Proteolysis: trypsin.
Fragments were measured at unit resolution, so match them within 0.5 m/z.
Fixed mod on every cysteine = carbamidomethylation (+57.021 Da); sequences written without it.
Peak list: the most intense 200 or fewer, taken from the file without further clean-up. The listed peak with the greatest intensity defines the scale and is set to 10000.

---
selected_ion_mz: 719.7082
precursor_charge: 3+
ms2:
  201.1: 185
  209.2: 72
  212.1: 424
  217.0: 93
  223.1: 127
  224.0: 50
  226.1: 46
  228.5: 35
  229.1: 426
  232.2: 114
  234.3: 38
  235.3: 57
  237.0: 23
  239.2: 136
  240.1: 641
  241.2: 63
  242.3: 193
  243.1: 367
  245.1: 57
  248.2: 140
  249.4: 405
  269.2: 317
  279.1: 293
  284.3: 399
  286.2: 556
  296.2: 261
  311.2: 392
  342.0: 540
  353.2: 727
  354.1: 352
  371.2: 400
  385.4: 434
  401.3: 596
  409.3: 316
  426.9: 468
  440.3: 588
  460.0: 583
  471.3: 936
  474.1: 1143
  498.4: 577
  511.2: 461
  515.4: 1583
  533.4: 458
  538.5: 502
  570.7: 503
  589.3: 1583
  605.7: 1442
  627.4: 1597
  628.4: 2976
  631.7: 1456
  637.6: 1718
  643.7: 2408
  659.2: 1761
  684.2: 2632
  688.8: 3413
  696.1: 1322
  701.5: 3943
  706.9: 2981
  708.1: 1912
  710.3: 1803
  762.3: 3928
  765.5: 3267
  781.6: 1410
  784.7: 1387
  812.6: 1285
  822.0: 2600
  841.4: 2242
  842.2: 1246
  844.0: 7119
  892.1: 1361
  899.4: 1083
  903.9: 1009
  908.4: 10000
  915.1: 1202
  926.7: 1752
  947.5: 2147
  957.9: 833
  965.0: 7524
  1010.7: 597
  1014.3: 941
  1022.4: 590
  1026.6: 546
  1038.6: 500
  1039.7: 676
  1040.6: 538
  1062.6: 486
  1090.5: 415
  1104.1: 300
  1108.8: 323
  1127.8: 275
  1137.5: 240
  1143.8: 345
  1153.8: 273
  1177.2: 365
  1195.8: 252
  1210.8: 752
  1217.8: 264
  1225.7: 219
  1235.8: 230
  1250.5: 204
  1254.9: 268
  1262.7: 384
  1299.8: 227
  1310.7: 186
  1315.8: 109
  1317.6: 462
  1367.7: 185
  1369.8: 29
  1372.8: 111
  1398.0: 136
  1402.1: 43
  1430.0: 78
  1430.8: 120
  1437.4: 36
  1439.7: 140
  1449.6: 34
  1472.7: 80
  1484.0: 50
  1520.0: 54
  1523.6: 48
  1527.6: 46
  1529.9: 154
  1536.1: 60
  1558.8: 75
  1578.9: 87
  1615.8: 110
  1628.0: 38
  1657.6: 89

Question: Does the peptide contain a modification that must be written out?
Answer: Yes, it is modified: a heavy SILAC label on R7 and a heavy SILAC label on R18.

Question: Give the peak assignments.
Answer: [(908.4, "y15^2+"), (965.0, "y16^2+"), (844.0, "y14^2+"), (762.3, "y13^2+"), (688.8, "y12^2+"), (765.5, "b13^2+"), (706.9, "b12-18^2+"), (628.4, "y5"), (822.0, "b14^2+"), (643.7, "y16^3+"), (947.5, "b7"), (659.2, "b11^2+"), (515.4, "y4"), (605.7, "y11^2+"), (781.6, "b6"), (471.3, "b4"), (1210.8, "y11"), (401.3, "y3"), (286.2, "y2"), (1026.6, "b8-18"), (1317.6, "b11"), (229.1, "b2"), (269.2, "y2-17")]

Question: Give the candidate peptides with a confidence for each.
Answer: DIIEYFR(+10.01)PGDTLVLNDTR(+10.01) [confident, 99%]

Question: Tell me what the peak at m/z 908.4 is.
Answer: m/z: 908.4 | Ion: y15^2+ | Description: the last 15 residues (EYFRPGDTLVLNDTR), charge 2+

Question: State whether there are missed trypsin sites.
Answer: No, none.